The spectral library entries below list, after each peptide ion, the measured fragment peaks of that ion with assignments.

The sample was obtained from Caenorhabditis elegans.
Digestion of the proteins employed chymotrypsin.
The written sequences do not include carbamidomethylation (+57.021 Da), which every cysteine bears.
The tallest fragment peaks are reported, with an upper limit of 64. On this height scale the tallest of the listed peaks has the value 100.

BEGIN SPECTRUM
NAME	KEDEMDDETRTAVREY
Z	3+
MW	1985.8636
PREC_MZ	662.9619
# MZ;int [%];ion
1969.852;14;
1868.763;11;
1858.780;100;y15
1840.768;33;y15-H2O
1823.809;8;
1814.749;6;
1729.737;95;y14
1711.729;5;y14-H2O
1695.716;28;
1677.707;12;
1650.709;4;
1614.711;56;y13
1596.699;11;y13-H2O
1566.674;24;
1548.663;7;
1485.667;35;y12
1468.638;4;y12-NH3
1451.647;18;
1433.640;4;
1419.620;5;
1354.625;14;y11
1337.600;12;y11-NH3
1324.733;3;
1322.602;10;
1304.594;4;
1239.599;52;y10
1222.572;7;y10-NH3
1124.572;45;y9
1107.547;7;y9-NH3
1106.557;4;y9-H2O
1076.535;10;
1027.483;4;
995.528;46;y8
992.353;4;b8
978.502;9;y8-NH3
961.509;11;
877.455;10;y7-NH3
863.309;6;b7
832.465;11;
748.286;5;b6
738.380;25;y6
720.369;3;y6-H2O
637.332;15;y5
575.316;5;
566.294;7;y4
491.144;3;int. DEMD
484.204;3;b4-H2O
476.254;5;
467.225;6;y3
450.199;10;y3-NH3
374.120;6;int. EDE
373.172;5;b3
362.102;3;int. MDD
356.109;5;int. EDE-H2O
293.113;9;y2-H2O
287.135;3;
258.145;6;b2
245.077;20;int. ED
240.134;15;b2-H2O
227.066;5;int. ED-H2O
217.082;8;int. ED-CO
213.123;9;
195.113;4;
182.081;5;y1
END SPECTRUM
Confidence: almost certain, 99%

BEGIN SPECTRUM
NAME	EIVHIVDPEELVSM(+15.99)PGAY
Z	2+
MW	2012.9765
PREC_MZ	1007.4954
# MZ;int [%];ion
1543.812;4;b14-CH4SO
1460.756;6;b13
1442.756;11;b13-H2O
1424.740;3;
1373.733;10;b12
1358.645;4;y13-CH4SO
1355.725;3;b12-H2O
1274.662;24;b11
1256.653;5;b11-H2O
1246.671;5;a11
1161.578;54;b10
1143.573;6;b10-H2O
1133.584;5;a10
1032.536;21;b9
1014.530;5;b9-H2O
933.469;4;
820.385;3;
806.442;70;b7
788.431;20;b7-H2O
691.415;23;b6
683.326;6;
673.405;9;b6-H2O
663.417;4;a6
592.346;47;b5
574.335;9;b5-H2O
568.299;3;int. PEELV
564.351;11;a5
564.311;4;
554.229;5;y5
546.340;5;
516.774;4;b9^2
490.229;3;y5-CH4SO
479.262;63;b4
469.230;4;int. PEEL
465.246;19;int. HIVD
461.251;14;b4-H2O
460.187;3;
451.267;12;a4
433.257;7;
410.240;3;
407.225;3;
407.193;100;y4
389.180;3;y4-H2O
389.150;4;int. SM(+15.99)PG
378.214;5;
373.155;4;int. M(+15.99)PGA
361.188;4;
356.146;17;int. PEE
350.219;11;int. IVH
332.209;4;
325.152;4;
310.140;10;y3
282.182;5;
253.119;16;y2
251.150;9;int. HI
245.096;6;int. M(+15.99)P
243.134;4;b2
237.135;7;int. VH
235.075;7;int. SM(+15.99)
226.119;63;int. PGA
223.155;8;int. HI-CO
215.139;8;a2
198.124;10;
182.081;20;y1
END SPECTRUM
Confidence: almost certain, 99%

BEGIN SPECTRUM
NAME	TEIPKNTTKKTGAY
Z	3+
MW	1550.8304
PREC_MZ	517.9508
# MZ;int [%];ion
1335.172;21;
1321.750;8;y12
1208.666;43;y11
1190.653;7;y11-H2O
1111.612;10;y10
1034.573;37;
1017.490;25;
983.515;8;y9
947.471;5;
921.440;12;
879.434;12;
871.513;11;
862.414;6;
804.453;5;
802.442;6;
791.377;5;
768.419;6;y7
753.391;25;
751.375;26;
735.382;6;
734.350;6;
723.381;9;
667.377;6;y6
638.291;49;
623.281;5;
620.278;5;
610.298;8;
607.321;5;
539.284;6;y5
526.263;5;
523.306;4;
514.299;8;
508.755;9;
494.237;8;
486.231;7;
481.254;4;
438.269;7;
397.220;8;
395.204;22;
367.209;7;
357.178;17;
284.136;14;
282.120;79;
266.125;16;
264.110;19;
254.125;6;
251.151;15;
249.099;17;
248.115;5;
244.093;10;
231.098;38;b2
228.135;4;
226.155;13;
223.156;9;
215.139;5;
203.103;32;a2
195.088;6;
189.087;5;
182.081;22;y1
165.055;10;
156.077;100;
147.077;5;
140.071;4;
136.076;18;Imm-Y
END SPECTRUM
Confidence: almost certain, 99%

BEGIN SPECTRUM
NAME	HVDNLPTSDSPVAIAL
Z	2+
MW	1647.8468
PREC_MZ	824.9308
# MZ;int [%];ion
1594.667;6;
1333.641;54;b13
1319.150;6;
1305.652;11;a13
1262.604;16;b12
1234.617;6;
1122.525;20;
1066.480;93;b10
1066.352;6;
1048.470;93;b10-H2O
1038.494;5;a10
979.451;22;b9
972.563;6;
967.455;7;
903.354;6;
864.420;8;b8
777.389;14;b7
755.359;11;
729.543;6;
697.343;5;
667.325;7;b13^2
631.804;11;b12^2
582.272;11;b11^2
579.289;100;b5
573.265;10;b11-H2O^2
551.296;19;a5
533.744;24;b10^2
515.734;17;
490.231;6;b9^2
488.198;9;int. PTSDS
481.224;9;b9-H2O^2
470.188;19;
466.206;13;b4
423.709;8;b8-H2O^2
401.167;7;int. PTSD
396.225;11;
334.152;5;b3-H2O
329.753;5;
297.155;14;
268.166;21;int. PVA
263.139;5;
256.167;6;int. AIA
245.984;4;
238.526;5;
237.135;14;b2
236.331;4;
214.118;7;
209.140;6;a2
203.139;19;y2
197.128;14;int. PV
194.182;5;
185.128;16;y2-H2O
178.222;4;
169.133;14;int. PV-CO
166.955;4;
157.330;4;
157.134;11;
147.933;8;
147.923;13;
147.903;8;
147.893;4;
147.884;4;
147.473;4;
END SPECTRUM
Confidence: almost certain, 99%

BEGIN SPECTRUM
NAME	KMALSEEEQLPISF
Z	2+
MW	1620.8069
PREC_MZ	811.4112
# MZ;int [%];ion
1369.712;4;b12
1159.574;44;b10
1142.558;14;
1141.564;6;b10-H2O
1131.578;7;a10
1046.487;54;b9
1028.476;10;b9-H2O
986.491;5;
935.452;10;
918.429;16;b8
900.425;9;b8-H2O
857.445;5;
789.385;15;b7
771.378;5;b7-H2O
716.313;10;
698.301;6;
660.342;10;b6
612.337;4;
603.225;5;
583.348;13;
555.351;9;
538.324;5;
531.298;8;b5
530.248;6;
484.279;41;
484.168;4;
470.262;25;
466.267;22;
463.257;32;y4
456.284;10;
444.266;13;b4
387.152;10;int. EEQ
383.230;7;
371.193;77;int. EQL
369.142;8;int. EEQ-H2O
366.203;4;y3
357.177;19;
355.235;8;
353.183;66;int. EQL-H2O
346.124;5;int. SEE
338.208;6;
326.244;8;
325.188;20;
312.157;6;
298.177;37;int. PIS
280.166;11;int. PIS-H2O
258.109;58;
253.119;45;y2
242.150;6;
240.098;25;
235.109;7;y2-H2O
229.155;19;
227.175;19;
217.082;7;
213.160;9;
211.144;56;
207.113;9;
201.124;13;
199.181;5;
197.165;4;
183.149;100;
169.097;5;
166.086;35;y1
147.076;5;
END SPECTRUM
Confidence: almost certain, 99%